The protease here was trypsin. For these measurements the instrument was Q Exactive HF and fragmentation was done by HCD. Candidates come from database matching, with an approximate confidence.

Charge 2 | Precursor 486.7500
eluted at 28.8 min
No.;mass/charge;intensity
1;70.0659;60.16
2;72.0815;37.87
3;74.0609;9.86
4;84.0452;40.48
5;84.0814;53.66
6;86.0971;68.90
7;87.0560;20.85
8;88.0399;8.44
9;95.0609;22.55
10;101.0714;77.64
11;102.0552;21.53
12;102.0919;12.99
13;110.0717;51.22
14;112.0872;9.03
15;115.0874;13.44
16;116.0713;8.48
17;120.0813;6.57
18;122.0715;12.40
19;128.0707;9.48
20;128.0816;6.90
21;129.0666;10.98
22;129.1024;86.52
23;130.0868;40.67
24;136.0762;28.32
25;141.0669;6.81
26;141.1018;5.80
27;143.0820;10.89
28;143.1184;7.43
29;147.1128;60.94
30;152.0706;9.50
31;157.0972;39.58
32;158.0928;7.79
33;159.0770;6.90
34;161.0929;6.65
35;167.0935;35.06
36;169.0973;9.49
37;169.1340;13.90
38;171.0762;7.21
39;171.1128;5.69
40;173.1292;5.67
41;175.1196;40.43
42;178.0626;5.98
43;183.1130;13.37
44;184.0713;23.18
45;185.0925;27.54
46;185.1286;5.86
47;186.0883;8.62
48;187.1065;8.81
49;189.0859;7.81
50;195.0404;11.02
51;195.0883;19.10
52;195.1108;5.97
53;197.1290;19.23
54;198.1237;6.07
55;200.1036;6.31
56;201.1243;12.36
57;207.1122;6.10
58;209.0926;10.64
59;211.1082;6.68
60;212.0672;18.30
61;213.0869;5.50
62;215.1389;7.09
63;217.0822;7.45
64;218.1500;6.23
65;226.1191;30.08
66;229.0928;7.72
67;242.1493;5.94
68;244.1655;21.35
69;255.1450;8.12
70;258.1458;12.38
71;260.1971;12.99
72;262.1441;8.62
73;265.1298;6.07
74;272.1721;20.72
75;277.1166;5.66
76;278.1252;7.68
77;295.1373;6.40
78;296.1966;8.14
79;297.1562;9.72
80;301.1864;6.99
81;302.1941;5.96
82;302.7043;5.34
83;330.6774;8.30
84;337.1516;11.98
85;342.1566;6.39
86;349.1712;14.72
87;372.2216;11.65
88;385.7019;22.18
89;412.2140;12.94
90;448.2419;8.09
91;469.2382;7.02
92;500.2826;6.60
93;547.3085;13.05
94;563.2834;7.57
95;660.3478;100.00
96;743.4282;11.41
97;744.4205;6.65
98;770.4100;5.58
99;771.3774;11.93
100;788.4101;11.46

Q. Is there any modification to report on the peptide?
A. No reportable modification.

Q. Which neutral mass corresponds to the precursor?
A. The neutral mass is 971.485 Da, from (m/z − 1.00728) × 2.

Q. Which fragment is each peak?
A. y1 (175.1196), y2 (272.1721), y5 (660.3478), y5++ (330.6774), y6 (788.4101), b2 (185.0925), y1-NH3 (158.0928), y2-NH3 (255.1450), y6-NH3 (771.3774), b3-H2O (295.1373), a2 (157.0972), imm. P (70.0659), imm. Q-NH3 (84.0452), imm. Q (101.0714), imm. R-NH3 (112.0872), imm. Y (136.0762)

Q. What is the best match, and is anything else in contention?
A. SPQPQYPR [95%]